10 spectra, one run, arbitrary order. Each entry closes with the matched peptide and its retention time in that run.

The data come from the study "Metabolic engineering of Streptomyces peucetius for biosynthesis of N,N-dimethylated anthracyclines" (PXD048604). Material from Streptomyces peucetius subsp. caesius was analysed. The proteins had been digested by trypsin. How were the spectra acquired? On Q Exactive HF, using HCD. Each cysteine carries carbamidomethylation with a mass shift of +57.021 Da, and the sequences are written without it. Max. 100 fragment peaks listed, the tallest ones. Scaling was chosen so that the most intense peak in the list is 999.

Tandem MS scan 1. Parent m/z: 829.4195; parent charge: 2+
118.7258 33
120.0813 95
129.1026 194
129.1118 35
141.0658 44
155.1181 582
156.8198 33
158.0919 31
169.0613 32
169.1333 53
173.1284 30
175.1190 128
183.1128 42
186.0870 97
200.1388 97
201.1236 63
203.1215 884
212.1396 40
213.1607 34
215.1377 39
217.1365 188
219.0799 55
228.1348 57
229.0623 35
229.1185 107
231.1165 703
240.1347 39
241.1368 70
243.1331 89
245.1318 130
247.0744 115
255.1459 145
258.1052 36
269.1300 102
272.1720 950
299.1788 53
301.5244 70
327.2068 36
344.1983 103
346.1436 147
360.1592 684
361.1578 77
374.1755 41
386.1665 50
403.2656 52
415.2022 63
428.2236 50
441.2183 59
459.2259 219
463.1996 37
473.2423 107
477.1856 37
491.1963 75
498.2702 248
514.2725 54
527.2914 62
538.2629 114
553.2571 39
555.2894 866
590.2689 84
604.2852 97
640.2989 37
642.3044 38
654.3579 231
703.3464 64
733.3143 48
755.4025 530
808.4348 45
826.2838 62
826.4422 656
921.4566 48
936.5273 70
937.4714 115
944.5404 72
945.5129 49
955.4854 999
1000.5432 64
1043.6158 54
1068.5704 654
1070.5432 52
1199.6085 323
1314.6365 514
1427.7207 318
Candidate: VMLDMLEATVGPEPR
Est. probability: 0.99
Peaks accounted for:
mz,ion
129.1118,imm(R)
158.0919,y1-NH3
173.1284,int TV-CO
175.1190,y1
183.1128,int TV-H2O
201.1236,int TV
203.1215,a2
215.1377,int LE-CO
217.1365,int ML-CO
219.0799,int DM-CO
229.1185,int LD
231.1165,b2
243.1331,int LE
245.1318,int ML
247.0744,int DM
255.1459,y2-NH3
272.1720,y2
344.1983,b3
360.1592,int MLD
374.1755,int MLE
441.2183,b4-H2O
459.2259,b4
473.2423,int LDML
491.1963,int MLDM
498.2702,y4
538.2629,y5-NH3
555.2894,y5
590.2689,b5
654.3579,y6
703.3464,b6
755.4025,y7
808.4348,y8-H2O
826.4422,y8
937.4714,y9-H2O
955.4854,y9
1068.5704,y10
1199.6085,y11
1314.6365,y12
1427.7207,y13
Elution time: 58.0 minutes

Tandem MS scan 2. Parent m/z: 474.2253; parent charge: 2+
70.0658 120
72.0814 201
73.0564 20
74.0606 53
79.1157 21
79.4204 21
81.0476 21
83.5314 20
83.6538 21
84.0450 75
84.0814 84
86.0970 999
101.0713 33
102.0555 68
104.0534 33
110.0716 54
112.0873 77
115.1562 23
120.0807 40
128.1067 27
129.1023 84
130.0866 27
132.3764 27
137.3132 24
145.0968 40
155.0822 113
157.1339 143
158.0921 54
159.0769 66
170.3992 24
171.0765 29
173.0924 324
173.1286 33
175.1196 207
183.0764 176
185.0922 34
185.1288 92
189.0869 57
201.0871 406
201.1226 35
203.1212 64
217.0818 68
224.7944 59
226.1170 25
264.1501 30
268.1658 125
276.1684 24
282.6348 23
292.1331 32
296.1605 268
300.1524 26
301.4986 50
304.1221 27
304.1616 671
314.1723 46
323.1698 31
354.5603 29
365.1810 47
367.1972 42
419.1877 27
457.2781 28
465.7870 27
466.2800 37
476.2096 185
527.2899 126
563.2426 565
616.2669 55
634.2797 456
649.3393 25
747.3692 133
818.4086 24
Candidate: EALASGDER
Est. probability: 0.99
Peaks accounted for:
mz,ion
84.0450,imm(E-H2O)
86.0970,imm(L/I)
102.0555,a1
112.0873,imm(R-NH3)
157.1339,int AL-CO
158.0921,y1-NH3
159.0769,int AS
173.0924,a2
175.1196,y1
183.0764,b2-H2O
185.1288,int AL
201.0871,b2
296.1605,b3-H2O
304.1616,y2
314.1723,b3
365.1810,y7-H2O²⁺
367.1972,b4-H2O
419.1877,y3
476.2096,y4
563.2426,y5
616.2669,y6-H2O
634.2797,y6
747.3692,y7
818.4086,y8
Elution time: 17.6 minutes

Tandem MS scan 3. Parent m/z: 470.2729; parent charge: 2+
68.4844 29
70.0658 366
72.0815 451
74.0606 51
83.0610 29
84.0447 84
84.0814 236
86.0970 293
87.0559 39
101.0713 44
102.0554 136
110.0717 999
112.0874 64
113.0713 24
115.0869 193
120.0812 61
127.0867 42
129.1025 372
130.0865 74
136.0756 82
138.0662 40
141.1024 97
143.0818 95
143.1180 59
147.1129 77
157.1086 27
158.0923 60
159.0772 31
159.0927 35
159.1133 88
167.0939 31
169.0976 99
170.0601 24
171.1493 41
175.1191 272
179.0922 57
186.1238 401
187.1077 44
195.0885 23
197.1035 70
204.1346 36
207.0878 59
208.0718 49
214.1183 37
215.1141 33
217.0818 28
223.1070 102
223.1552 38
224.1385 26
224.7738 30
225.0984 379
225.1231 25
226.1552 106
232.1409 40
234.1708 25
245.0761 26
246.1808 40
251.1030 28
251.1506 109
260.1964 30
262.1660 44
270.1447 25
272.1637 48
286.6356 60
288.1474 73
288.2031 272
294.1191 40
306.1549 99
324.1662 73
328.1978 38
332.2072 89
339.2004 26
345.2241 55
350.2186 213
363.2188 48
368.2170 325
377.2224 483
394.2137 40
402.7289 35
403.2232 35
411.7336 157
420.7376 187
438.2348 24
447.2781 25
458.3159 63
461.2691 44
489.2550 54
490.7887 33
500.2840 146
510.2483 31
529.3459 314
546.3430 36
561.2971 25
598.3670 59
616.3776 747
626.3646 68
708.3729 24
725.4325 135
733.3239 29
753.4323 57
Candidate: VSHSALLGR
Est. probability: 0.99
Peaks accounted for:
mz,ion
72.0815,imm(V)
86.0970,imm(L/I)
110.0717,imm(H)
112.0874,imm(R-NH3)
157.1086,y1-H2O
158.0923,y1-NH3
159.0772,int SA
159.1133,a2
169.0976,b2-H2O
175.1191,y1
187.1077,b2
197.1035,int SH-CO
207.0878,int SH-H2O
215.1141,y2-NH3
225.0984,int SH
232.1409,y2
306.1549,b3-H2O
324.1662,b3
328.1978,y3-NH3
345.2241,y3
368.2170,y7-H2O²⁺
377.2224,y7²⁺
411.7336,y8-H2O²⁺
420.7376,y8²⁺
461.2691,precursor-H2O²⁺
529.3459,y5
598.3670,y6-H2O
616.3776,y6
753.4323,y7
Elution time: 23.4 minutes

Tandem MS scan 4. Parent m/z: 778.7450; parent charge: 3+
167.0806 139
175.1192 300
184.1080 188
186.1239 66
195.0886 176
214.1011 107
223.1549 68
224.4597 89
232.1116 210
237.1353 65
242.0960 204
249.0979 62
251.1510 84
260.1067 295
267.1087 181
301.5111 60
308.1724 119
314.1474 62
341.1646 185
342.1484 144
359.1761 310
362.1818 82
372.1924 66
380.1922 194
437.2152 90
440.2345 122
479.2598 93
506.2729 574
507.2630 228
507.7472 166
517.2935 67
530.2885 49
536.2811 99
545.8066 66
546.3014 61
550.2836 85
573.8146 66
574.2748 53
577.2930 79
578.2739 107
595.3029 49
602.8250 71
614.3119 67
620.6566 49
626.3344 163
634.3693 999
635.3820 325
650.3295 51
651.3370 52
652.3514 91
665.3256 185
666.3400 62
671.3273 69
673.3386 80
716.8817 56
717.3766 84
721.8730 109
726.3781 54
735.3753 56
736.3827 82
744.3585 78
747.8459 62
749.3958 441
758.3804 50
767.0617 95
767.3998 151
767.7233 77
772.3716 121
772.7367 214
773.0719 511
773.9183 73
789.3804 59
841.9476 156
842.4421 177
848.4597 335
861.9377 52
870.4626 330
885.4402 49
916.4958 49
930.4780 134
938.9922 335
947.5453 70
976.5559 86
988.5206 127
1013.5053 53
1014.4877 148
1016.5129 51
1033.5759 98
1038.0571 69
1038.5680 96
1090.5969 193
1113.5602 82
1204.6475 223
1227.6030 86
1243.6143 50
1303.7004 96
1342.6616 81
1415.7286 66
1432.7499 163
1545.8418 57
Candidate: QMVVHGHIEVNGGKVDKPSFR
Est. probability: 0.99
Peaks accounted for:
mz,ion
175.1192,y1
186.1239,int GK
195.0886,int HG
223.1549,int HI-CO
232.1116,a2
237.1353,int VH
242.0960,b2-H2O
251.1510,int HI
260.1067,b2
308.1724,int GHI
341.1646,b3-H2O
342.1484,b3-NH3
359.1761,b3
362.1818,int HIE-H2O
380.1922,int HIE
437.2152,int GHIE
440.2345,b4-H2O
479.2598,int HIEV
506.2729,y4
507.7472,b9-NH3²⁺
517.2935,y9²⁺
545.8066,y10²⁺
577.2930,b5-H2O
578.2739,b5-NH3
595.3029,b5
602.8250,y11²⁺
634.3693,y5
652.3514,y12²⁺
671.3273,b13-NH3²⁺
716.8817,y13²⁺
735.3753,b14-NH3²⁺
749.3958,y6
772.7367,precursor-H2O³⁺
773.0719,precursor-NH3³⁺
789.3804,b7
841.9476,y15²⁺
842.4421,y15²⁺+i
848.4597,y7
861.9377,y16-NH3²⁺
870.4626,y16²⁺
885.4402,b8-NH3
930.4780,y17-NH3²⁺
938.9922,y17²⁺
976.5559,y8
988.5206,y18²⁺
1013.5053,b9-H2O
1014.4877,b9-NH3
1033.5759,y9
1038.0571,y19²⁺
1038.5680,y19²⁺+i
1090.5969,y10
1113.5602,b10-NH3
1204.6475,y11
1227.6030,b11-NH3
1303.7004,y12
1415.7286,y13-NH3
1432.7499,y13
1545.8418,y14
Elution time: 30.3 minutes

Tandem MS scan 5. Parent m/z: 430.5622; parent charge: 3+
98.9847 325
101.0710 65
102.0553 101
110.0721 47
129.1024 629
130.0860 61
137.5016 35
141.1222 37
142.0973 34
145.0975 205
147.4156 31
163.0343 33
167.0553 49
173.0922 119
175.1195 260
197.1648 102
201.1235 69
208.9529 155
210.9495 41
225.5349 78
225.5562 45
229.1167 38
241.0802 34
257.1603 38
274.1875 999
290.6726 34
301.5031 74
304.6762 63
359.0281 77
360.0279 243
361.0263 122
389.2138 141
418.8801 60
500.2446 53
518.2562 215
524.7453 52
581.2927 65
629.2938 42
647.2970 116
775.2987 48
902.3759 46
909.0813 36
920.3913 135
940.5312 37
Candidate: KIKDGTEEDVR
Est. probability: 0.99
Peaks accounted for:
mz,ion
102.0553,imm(E)
175.1195,y1
257.1603,y2-NH3
274.1875,y2
389.2138,y3
500.2446,y4-H2O
518.2562,y4
524.7453,y9²⁺
581.2927,y10²⁺
629.2938,y5-H2O
647.2970,y5
902.3759,y8-H2O
920.3913,y8
Elution time: 15.9 minutes

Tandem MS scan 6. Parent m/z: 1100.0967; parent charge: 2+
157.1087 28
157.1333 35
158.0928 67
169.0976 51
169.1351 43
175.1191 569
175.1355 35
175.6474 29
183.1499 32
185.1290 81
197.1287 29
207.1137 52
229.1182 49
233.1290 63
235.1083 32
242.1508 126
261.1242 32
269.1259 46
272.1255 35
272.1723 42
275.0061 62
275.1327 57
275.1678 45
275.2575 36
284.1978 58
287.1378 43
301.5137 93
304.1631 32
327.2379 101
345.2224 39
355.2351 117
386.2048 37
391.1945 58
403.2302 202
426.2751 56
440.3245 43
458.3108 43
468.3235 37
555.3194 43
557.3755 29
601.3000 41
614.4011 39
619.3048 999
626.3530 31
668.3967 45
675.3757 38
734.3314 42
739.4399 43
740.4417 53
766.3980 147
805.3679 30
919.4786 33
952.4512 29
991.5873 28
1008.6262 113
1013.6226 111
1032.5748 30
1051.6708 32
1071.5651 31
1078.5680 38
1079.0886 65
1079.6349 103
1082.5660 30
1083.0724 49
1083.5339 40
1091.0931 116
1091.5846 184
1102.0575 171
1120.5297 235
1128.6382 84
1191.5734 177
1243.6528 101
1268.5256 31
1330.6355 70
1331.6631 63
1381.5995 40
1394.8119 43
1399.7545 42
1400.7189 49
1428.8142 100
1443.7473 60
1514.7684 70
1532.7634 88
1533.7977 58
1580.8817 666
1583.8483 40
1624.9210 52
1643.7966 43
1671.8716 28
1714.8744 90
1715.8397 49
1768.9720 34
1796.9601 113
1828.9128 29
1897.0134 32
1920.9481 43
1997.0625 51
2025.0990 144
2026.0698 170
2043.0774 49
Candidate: ALGLLAEALRAPAFADSEVER
Est. probability: 0.99
Peaks accounted for:
mz,ion
157.1087,y1-H2O
157.1333,a2
158.0928,y1-NH3
169.0976,int AP
175.1191,y1
185.1290,b2
229.1182,int EV
242.1508,b3
272.1255,int AEA
284.1978,int LGL
287.1378,y2-NH3
304.1631,y2
327.2379,a4
355.2351,b4
386.2048,y3-NH3
403.2302,y3
440.3245,a5
468.3235,b5
601.3000,y5-H2O
619.3048,y5
668.3967,b7
734.3314,y6
739.4399,b8
766.3980,y14²⁺
805.3679,y7
952.4512,y8
991.5873,b10-NH3
1008.6262,b10
1091.0931,precursor-H2O²⁺
1091.5846,precursor-NH3²⁺
1120.5297,y10
1191.5734,y11
1330.6355,y12-NH3
1394.8119,b14
1443.7473,y13-NH3
1514.7684,y14-NH3
1580.8817,b16
1643.7966,y15-NH3
1768.9720,a18
1796.9601,b18
1997.0625,y19-H2O
2025.0990,b20
Elution time: 64.5 minutes

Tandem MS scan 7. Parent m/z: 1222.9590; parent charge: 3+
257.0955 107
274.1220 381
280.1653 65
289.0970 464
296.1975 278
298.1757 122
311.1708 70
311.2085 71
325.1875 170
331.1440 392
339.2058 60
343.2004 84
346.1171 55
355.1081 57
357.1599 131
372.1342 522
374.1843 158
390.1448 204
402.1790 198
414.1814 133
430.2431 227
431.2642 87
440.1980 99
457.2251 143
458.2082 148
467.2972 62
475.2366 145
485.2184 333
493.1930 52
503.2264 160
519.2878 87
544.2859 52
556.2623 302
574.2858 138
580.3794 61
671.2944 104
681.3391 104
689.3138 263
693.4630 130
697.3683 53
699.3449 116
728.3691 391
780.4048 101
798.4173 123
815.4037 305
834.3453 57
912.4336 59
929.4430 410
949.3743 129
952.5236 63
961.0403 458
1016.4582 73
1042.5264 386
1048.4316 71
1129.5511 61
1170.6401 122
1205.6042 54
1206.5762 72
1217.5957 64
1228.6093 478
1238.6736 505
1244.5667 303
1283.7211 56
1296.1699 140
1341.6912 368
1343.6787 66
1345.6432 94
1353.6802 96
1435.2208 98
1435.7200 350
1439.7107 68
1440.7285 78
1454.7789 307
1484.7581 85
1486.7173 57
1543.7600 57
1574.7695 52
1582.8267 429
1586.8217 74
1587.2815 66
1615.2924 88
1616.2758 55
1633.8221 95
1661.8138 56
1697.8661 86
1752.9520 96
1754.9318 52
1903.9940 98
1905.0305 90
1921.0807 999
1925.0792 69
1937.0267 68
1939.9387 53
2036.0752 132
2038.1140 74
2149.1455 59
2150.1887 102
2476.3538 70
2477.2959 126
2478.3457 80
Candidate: LCGATPVVYDDPTELDPAGLKLLWLNSPSNPTGR
Est. probability: 0.99
Peaks accounted for:
mz,ion
274.1220,b2
280.1653,int TPV-H2O
289.0970,int CGA
296.1975,int PVV
298.1757,int TPV
331.1440,b3
374.1843,a4
390.1448,int CGAT
402.1790,b4
430.2431,y4
467.2972,int PAGLK
475.2366,a5
485.2184,b5-H2O
493.1930,int VYDD
503.2264,b5
544.2859,y5
556.2623,int PTELD
574.2858,int PVVYD
580.3794,int PAGLKL
681.3391,b7-H2O
689.3138,int PVVYDD
699.3449,b7
728.3691,y7
780.4048,b8-H2O
798.4173,b8
815.4037,y8
912.4336,y9-NH3
929.4430,y9
952.5236,y18-NH3²⁺
961.0403,y18²⁺
1042.5264,y10
1228.6093,y11
1238.6736,y23²⁺
1296.1699,y24²⁺
1341.6912,y12
1353.6802,y25²⁺
1435.2208,y26²⁺
1454.7789,y13
1484.7581,y27²⁺
1582.8267,y29²⁺
1752.9520,y16
1921.0807,y18
2036.0752,y19
2149.1455,y20
2476.3538,y23
Elution time: 65.6 minutes

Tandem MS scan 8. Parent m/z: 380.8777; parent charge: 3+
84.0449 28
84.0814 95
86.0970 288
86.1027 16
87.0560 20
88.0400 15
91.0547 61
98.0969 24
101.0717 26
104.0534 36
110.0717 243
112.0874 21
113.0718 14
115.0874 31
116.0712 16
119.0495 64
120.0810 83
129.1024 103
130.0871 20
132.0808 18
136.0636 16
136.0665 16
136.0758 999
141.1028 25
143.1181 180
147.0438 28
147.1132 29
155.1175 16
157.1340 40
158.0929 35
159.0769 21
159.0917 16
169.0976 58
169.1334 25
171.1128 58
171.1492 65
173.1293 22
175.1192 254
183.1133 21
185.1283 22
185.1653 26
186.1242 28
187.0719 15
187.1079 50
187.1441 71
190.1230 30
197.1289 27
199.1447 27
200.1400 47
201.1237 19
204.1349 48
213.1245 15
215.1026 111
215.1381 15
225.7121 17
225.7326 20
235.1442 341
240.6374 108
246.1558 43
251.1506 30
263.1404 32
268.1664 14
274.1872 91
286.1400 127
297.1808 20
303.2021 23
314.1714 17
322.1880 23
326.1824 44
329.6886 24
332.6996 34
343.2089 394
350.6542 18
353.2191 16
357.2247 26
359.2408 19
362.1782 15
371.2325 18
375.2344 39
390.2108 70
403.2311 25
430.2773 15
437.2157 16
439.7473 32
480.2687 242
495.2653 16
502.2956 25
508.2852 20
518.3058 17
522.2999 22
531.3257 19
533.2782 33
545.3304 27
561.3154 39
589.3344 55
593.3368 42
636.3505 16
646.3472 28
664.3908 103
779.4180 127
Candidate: YVVDALHPAR
Est. probability: 0.99
Peaks accounted for:
mz,ion
86.0970,imm(L/I)
88.0400,imm(D)
110.0717,imm(H)
112.0874,imm(R-NH3)
136.0758,imm(Y)
141.1028,int PA-CO
157.1340,int AL-CO
158.0929,y1-NH3
159.0769,int DA-CO
169.0976,int PA
171.1492,int VV-CO
175.1192,y1
185.1283,int AL
187.0719,int DA
187.1079,int VD-CO
199.1447,int VV
215.1026,int VD
235.1442,a2
240.6374,y4²⁺
246.1558,y2
251.1506,int LH
263.1404,b2
286.1400,int VDA
297.1808,y5²⁺
314.1714,int VVD
322.1880,int ALH
326.1824,y3-NH3
332.6996,y6²⁺
343.2089,y3
390.2108,y7²⁺
437.2157,int DALH
439.7473,y8²⁺
480.2687,y4
664.3908,y6
779.4180,y7
Elution time: 31.5 minutes

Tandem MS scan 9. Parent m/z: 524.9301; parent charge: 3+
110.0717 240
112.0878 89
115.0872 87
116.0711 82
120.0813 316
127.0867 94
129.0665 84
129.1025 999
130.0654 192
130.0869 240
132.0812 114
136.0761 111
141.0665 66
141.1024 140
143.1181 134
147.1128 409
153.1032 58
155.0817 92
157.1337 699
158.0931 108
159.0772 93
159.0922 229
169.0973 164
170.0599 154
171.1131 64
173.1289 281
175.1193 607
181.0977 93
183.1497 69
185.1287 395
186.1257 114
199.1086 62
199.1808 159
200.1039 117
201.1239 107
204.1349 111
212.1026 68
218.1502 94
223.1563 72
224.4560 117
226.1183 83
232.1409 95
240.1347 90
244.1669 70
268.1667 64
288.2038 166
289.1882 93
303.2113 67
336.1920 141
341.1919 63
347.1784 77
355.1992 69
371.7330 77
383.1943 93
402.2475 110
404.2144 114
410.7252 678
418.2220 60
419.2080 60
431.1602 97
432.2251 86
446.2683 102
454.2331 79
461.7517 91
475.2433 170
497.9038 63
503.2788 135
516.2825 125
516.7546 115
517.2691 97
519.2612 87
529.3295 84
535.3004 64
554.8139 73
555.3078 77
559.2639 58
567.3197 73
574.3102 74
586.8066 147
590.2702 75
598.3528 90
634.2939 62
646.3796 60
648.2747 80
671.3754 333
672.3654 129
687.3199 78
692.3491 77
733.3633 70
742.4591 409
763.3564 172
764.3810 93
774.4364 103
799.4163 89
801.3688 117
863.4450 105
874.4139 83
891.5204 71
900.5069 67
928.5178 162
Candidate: WTRDQNTPAVDAAK
Est. probability: 0.99
Peaks accounted for:
mz,ion
112.0878,imm(R-NH3)
129.1025,y1-H2O
130.0869,y1-NH3
147.1128,y1
159.0922,imm(W)
201.1239,y2-NH3
218.1502,y2
289.1882,y3
336.1920,y7²⁺
404.2144,y4
503.2788,y5
519.2612,precursor-NH3³⁺
559.2639,b4
574.3102,y6
634.2939,b11-NH3²⁺
671.3754,y7
687.3199,b5
801.3688,b6
Elution time: 23.4 minutes

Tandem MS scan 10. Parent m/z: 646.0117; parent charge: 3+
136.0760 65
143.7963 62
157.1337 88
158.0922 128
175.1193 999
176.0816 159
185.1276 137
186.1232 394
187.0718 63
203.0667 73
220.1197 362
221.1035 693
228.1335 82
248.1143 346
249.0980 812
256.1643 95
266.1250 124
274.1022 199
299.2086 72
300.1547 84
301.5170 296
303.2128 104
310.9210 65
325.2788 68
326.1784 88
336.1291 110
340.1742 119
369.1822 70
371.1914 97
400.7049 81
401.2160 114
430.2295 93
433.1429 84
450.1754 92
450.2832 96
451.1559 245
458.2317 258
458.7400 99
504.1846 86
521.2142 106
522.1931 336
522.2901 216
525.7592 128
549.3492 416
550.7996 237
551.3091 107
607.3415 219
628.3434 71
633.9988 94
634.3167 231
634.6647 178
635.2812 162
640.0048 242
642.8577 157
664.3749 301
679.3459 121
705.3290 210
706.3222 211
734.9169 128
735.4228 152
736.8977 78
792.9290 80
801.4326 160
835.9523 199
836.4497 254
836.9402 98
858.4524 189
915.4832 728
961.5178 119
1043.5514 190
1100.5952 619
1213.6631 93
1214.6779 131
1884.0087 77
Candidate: QHSDALAIGKGGHDVFKR
Est. probability: 0.99
Peaks accounted for:
mz,ion
157.1337,int AL-CO
158.0922,y1-NH3
175.1193,y1
185.1276,int AL
186.1232,int GK
187.0718,int DA
203.0667,int SD
248.1143,b2-H2O
249.0980,b2-NH3
256.1643,int ALA
266.1250,b2
274.1022,int SDA
299.2086,int IGK
300.1547,int DAL
303.2128,y2
336.1291,b3-NH3
371.1914,int DALA
401.2160,y6²⁺
450.1754,b4-H2O
450.2832,y3
451.1559,b4-NH3
521.2142,b5-H2O
522.1931,b5-NH3
522.2901,y9²⁺
549.3492,y4
550.7996,y10²⁺
607.3415,y11²⁺
635.2812,b6-NH3
640.0048,precursor-H2O³⁺
642.8577,y12²⁺
664.3749,y5
705.3290,b7-H2O
706.3222,b7-NH3
734.9169,y14²⁺
735.4228,y14²⁺+i
801.4326,y6
835.9523,y16²⁺
836.4497,y16²⁺+i
858.4524,y7
915.4832,y8
1100.5952,y10
1213.6631,y11
Elution time: 27.3 minutes